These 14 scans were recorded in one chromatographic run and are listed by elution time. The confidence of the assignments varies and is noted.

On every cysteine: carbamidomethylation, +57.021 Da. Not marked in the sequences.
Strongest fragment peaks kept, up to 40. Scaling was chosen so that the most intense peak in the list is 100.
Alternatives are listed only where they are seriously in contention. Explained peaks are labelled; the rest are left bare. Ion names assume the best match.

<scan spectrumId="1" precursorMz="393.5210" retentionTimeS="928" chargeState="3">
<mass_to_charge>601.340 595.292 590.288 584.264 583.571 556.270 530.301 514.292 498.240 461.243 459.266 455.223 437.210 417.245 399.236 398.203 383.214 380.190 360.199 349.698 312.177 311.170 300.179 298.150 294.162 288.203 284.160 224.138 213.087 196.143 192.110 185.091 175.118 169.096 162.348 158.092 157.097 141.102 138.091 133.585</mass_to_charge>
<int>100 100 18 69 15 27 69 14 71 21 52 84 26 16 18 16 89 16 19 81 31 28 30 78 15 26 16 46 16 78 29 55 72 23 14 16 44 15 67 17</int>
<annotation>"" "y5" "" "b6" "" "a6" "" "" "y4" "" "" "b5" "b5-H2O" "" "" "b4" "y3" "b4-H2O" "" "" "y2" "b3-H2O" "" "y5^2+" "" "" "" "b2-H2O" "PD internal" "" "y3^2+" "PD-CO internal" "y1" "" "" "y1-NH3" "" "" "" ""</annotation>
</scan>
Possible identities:
* QLSS[Dehydrated]GEPDAHR (40%)
* QLS[Dehydrated]SGEPDAHR (30%)
* QLSSGE[Dehydrated]PDAHR (15%)
Protein match: Uncharacterized protein (NVIE_024640, A0A060HML0)

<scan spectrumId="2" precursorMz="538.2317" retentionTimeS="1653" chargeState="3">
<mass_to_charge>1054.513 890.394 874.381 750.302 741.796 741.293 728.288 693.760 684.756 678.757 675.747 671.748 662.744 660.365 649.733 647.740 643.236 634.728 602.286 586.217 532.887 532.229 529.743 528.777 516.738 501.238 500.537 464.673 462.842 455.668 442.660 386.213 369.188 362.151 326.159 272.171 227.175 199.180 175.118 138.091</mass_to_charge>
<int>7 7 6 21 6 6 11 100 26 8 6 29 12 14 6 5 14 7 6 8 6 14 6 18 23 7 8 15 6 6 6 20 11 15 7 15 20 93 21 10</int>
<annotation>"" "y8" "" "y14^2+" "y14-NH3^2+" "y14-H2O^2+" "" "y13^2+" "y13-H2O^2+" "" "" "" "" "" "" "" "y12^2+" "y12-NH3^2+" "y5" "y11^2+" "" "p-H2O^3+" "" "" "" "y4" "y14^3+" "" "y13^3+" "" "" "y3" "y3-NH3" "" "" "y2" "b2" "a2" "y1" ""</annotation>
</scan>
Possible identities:
* LITNAGDSSNTDNPR plus a calcium ion in place of two protons (+37.947 Da), site not determined (90%)
Protein match: Putative 2-alkenal reductase (NVIE_011300, A0A060HP70)

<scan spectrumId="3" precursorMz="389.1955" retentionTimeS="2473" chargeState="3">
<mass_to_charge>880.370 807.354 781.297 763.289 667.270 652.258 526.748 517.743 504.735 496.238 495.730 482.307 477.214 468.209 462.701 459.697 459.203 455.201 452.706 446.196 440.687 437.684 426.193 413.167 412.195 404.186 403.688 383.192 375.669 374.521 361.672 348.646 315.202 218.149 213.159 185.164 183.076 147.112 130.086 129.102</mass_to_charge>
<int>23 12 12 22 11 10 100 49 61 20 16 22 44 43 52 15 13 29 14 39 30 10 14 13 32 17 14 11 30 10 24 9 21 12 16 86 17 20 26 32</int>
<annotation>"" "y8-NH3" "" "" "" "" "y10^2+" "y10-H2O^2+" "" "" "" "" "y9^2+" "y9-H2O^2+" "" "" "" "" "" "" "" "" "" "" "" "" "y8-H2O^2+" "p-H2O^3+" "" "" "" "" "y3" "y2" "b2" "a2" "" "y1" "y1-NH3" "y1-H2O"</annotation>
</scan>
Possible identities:
* LVELGAETPAK with a calcium ion in place of two protons (+37.947 Da) (unlocalised) (90%)

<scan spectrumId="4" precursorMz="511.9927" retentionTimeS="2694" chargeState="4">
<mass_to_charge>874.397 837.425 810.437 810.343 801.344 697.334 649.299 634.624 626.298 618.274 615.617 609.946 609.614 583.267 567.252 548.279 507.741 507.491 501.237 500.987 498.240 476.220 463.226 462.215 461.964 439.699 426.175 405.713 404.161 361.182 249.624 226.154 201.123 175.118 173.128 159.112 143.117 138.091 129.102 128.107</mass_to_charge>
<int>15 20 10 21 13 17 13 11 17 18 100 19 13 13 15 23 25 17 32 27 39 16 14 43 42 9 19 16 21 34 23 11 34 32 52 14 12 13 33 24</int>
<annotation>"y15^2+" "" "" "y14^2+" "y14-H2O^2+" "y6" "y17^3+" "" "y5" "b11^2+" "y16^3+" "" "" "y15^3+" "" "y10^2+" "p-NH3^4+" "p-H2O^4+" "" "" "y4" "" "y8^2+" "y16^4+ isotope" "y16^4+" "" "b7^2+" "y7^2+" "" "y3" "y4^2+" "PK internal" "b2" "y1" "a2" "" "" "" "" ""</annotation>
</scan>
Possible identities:
* VTPKEEEVGLDLAQHGER, carrying a calcium ion in place of two protons (+37.947 Da) at an undetermined site (90%)
Protein match: Ammonium transporter (amt1, A0A060HFT5)

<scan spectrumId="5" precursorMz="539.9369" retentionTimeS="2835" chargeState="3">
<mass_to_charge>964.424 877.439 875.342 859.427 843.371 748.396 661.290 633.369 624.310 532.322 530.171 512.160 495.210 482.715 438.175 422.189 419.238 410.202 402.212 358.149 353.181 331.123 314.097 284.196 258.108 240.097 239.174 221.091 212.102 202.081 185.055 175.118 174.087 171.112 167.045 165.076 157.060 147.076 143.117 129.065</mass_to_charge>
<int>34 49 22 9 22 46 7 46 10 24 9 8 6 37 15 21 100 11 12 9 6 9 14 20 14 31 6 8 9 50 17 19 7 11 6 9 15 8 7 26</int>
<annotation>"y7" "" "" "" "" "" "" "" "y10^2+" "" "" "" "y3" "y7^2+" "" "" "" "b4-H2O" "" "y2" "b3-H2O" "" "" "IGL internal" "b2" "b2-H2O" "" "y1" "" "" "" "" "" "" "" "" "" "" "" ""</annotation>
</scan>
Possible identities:
* EQIGLIPDEKHHW[Oxidation] (85%)
Calculated mass: 1616.7947 Da; Protein match: Uncharacterized protein (NVIE_004540, A0A060HGB8)

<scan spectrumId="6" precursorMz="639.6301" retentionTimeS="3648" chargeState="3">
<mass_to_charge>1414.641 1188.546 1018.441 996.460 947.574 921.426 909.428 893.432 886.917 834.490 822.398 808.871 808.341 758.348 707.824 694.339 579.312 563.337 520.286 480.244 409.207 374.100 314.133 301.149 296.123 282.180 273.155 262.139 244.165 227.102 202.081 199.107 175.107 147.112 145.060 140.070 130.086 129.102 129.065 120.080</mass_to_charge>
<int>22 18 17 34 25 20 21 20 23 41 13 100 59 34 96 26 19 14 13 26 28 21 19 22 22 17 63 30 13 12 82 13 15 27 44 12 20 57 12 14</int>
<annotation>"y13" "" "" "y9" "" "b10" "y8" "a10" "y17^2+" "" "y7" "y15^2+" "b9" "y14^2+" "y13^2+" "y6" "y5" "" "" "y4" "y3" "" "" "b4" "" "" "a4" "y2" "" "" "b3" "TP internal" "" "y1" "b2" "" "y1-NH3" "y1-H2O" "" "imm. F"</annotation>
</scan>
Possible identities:
* SGGVTTPEGISSQDVAFDK plus a sodium ion in place of a proton (+21.982 Da), site not determined (90%)
Protein match: Uncharacterized protein (NVIE_028080, A0A060HKP0)

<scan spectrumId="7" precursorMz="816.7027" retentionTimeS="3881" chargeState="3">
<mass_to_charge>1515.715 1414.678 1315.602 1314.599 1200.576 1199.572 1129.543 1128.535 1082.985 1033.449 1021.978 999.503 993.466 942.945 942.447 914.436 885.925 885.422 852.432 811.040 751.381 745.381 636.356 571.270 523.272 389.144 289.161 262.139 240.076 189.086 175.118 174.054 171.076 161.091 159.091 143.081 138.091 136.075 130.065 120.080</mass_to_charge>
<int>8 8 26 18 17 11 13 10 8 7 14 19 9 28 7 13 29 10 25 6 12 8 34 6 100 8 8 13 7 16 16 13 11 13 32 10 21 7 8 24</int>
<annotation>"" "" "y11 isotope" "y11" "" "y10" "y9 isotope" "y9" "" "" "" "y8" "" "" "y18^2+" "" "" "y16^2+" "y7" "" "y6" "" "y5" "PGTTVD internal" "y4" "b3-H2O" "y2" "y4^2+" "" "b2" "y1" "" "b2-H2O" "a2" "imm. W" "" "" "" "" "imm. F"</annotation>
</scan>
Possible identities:
* STW[Dioxidation]GTGGPGTTVDAEFTDIPHNR (90%)
Calculated mass: 2447.0989 Da; Protein match: dolichyl-phosphooligosaccharide-protein glycotransferase (NVIE_025270, A0A060HUN4)

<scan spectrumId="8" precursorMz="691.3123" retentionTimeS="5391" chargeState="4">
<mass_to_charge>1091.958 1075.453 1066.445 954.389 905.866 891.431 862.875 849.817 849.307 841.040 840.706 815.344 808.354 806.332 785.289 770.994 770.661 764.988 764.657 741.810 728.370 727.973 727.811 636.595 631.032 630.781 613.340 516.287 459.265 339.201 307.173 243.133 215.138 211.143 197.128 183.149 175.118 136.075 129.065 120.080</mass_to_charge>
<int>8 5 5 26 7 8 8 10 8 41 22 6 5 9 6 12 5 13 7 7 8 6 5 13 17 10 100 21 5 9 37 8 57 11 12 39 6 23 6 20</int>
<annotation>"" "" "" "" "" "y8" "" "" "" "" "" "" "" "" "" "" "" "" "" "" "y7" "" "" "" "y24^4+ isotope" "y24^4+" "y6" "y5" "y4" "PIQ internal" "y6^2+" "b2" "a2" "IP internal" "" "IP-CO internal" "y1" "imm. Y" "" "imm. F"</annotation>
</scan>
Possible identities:
* EIPIQTEGGDAYGGQGLFYDPGGNLR and a calcium ion in place of two protons (+37.947 Da), position not fixed by the fragments (40%)

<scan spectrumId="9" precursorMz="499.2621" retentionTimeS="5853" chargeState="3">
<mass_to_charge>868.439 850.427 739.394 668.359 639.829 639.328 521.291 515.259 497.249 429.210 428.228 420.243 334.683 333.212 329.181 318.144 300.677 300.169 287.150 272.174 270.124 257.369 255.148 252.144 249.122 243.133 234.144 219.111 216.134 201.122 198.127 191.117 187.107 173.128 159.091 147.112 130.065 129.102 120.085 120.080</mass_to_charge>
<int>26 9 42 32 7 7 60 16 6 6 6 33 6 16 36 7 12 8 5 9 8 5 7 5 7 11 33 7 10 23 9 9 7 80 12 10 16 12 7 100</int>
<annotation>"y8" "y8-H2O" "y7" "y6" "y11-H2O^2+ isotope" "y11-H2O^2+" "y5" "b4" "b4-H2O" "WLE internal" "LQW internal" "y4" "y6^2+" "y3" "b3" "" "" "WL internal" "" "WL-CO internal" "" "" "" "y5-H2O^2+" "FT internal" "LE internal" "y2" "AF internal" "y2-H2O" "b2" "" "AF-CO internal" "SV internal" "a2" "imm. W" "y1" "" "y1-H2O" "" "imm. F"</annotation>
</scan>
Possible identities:
* SLQWLEAFTSVSK (99%)
Calculated mass: 1494.7718 Da; Protein match: Uncharacterized protein (NVIE_027290, A0A060HPE4)

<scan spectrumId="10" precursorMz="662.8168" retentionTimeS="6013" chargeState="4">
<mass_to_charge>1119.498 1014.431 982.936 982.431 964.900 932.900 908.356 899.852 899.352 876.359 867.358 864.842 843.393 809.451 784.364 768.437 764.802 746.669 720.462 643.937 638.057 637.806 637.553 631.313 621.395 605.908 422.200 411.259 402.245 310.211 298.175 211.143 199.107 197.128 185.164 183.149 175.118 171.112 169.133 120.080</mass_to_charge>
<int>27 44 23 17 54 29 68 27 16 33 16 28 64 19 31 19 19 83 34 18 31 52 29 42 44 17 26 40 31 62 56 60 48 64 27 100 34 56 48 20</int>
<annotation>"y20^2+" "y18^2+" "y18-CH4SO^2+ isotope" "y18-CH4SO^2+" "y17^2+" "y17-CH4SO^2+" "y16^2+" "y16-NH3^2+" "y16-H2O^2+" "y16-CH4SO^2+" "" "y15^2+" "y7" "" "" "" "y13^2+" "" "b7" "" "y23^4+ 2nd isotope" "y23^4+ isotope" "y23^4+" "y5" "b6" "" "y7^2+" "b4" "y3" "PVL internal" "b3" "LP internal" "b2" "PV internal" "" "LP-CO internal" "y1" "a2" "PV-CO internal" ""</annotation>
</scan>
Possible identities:
* TPVLPIVLSAENLADSM[Oxidation]PDNDNIR and a calcium ion in place of two protons (+37.947 Da), position not fixed by the fragments (90%)
Protein match: histidine kinase (NVIE_001040, A0A060HFY7)

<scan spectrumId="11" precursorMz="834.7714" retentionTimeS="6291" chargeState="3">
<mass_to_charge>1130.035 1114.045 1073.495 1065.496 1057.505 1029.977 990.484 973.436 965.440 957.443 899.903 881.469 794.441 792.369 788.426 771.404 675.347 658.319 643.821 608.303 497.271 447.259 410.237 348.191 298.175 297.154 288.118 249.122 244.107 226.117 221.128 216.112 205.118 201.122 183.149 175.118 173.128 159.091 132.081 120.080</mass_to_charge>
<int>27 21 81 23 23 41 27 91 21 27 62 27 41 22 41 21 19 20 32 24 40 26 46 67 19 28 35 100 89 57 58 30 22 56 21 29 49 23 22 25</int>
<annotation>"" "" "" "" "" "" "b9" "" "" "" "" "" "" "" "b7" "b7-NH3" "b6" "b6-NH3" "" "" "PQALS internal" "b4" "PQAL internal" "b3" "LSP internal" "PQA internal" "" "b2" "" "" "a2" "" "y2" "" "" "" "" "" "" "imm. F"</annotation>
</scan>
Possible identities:
* TFVVNNIS[Formyl]SPQALSPIAQSTITVS (20%)
* TFVVNNISS[Formyl]PQALSPIAQSTITVS (20%)

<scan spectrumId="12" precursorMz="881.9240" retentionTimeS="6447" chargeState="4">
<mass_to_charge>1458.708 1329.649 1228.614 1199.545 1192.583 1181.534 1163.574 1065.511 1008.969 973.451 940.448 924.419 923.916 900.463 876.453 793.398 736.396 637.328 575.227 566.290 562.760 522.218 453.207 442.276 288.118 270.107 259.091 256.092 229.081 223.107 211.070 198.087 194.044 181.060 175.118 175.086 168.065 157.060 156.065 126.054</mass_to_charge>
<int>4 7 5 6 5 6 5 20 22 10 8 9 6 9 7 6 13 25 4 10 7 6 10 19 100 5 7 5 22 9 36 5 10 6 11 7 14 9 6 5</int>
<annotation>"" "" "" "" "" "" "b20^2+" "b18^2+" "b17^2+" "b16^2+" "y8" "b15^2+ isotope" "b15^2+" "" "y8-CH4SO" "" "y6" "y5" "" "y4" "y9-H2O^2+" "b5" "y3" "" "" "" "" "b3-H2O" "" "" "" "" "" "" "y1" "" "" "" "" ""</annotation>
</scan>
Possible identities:
* DSAFTPAHWWLYSHFVALPVGW[Oxidation]GM[Oxidation]VAIYDR (40%)

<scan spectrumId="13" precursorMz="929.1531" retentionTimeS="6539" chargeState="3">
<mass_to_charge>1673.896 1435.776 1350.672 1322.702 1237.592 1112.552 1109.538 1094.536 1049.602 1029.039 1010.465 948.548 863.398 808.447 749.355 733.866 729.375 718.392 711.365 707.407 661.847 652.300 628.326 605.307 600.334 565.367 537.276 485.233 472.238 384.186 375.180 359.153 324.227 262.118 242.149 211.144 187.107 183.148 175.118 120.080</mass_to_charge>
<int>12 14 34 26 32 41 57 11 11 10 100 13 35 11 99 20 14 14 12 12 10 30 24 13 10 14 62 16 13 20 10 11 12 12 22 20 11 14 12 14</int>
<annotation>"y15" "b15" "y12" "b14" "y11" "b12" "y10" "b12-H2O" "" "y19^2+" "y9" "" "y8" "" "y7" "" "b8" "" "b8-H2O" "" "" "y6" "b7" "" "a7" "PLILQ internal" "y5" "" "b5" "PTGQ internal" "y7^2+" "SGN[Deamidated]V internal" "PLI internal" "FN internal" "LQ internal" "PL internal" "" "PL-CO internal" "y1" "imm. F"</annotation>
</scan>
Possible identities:
* ISGN[Deamidated]VGVTPTGQPLILQVFNPN[Deamidated]GAAYR (90%)
Calculated mass: 2784.4446 Da; Protein match: PEFG-CTERM sorting domain-containing protein (NVIE_013530, A0A060HPV9)

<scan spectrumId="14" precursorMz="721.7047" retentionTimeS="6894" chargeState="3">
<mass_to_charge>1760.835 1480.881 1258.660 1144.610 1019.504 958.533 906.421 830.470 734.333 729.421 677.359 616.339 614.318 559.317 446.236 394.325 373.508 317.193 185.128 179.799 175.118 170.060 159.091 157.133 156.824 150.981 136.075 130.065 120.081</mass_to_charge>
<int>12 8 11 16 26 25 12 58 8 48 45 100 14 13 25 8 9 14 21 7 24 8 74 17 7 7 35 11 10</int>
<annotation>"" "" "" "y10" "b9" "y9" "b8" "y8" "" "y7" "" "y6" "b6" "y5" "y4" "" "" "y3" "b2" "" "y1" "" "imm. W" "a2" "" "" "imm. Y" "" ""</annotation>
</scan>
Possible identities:
* IATN[Deamidated]NVYEIWQTLGIEAAR (55%)
* IATNN[Deamidated]VYEIWQTLGIEAAR (40%)
Protein match: Multifunctional fusion protein (rpoA, A0A060HJ87)

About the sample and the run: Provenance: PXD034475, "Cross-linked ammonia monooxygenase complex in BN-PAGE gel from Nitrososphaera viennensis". The sample was taken from Nitrososphaera viennensis EN76. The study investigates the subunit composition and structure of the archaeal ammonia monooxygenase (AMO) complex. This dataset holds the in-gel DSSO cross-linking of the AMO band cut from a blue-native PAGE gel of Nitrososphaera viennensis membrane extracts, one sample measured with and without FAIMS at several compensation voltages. The proteins underwent trypsin digestion. Fragmentation: HCD; instrument: Q Exactive HF.